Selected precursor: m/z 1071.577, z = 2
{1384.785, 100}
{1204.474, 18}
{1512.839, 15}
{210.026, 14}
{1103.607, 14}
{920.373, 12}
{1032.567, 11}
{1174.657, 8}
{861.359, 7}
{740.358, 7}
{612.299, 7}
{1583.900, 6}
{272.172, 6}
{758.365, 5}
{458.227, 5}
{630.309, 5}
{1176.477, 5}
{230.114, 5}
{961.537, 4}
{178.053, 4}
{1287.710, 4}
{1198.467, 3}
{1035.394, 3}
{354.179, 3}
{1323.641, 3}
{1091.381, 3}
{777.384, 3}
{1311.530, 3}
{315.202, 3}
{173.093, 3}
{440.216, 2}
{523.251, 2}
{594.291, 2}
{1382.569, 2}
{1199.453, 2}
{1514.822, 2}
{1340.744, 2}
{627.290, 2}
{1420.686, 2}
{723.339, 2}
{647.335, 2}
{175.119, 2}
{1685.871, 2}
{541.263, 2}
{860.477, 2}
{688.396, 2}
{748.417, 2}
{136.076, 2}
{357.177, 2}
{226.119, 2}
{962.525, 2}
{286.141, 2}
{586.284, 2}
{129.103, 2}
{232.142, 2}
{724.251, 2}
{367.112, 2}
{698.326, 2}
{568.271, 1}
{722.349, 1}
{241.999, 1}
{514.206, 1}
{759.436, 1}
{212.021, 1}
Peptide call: TAGLDTAQPLAAATTATTTLPR
ID confidence: 0.99
Modified residues: none | Calculated monoisotopic mass: 2141.1328 Da | Share of listed intensity explained: 63% | Bond coverage: 16 of 21 | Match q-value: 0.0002 | Observed mass: 2141.139 Da
Explained peaks:
b2: 173.093
y1: 175.119
int. QP: 226.119
b3: 230.114
y2: 272.172
int. GLD: 286.141
int. AGLD: 357.177
b5-H2O: 440.216
b5: 458.227
b6-H2O: 541.263
b7-H2O: 612.299
b7: 630.309
y6: 688.396
b8-H2O: 740.358
y15-NH3++: 748.417
b8: 758.365
y7: 759.436
y8: 860.477
y9: 961.537
y10: 1032.567
y11: 1103.607
y12: 1174.657
y13: 1287.710
y14: 1384.785
y15: 1512.839
y16: 1583.900

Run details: The biological material was derived from Acanthamoeba castellanii str. Neff. Proteomic identification of cyst wall proteins of Acanthamoeba castellanii from purified mature cyst walls. Biological replicates were digested in solution or in gel with trypsin or chymotrypsin and analysed by LC-MS/MS to identify lectin families. Sample details: strain: Neff; material: purified mature cyst walls. Digestion enzyme: trypsin.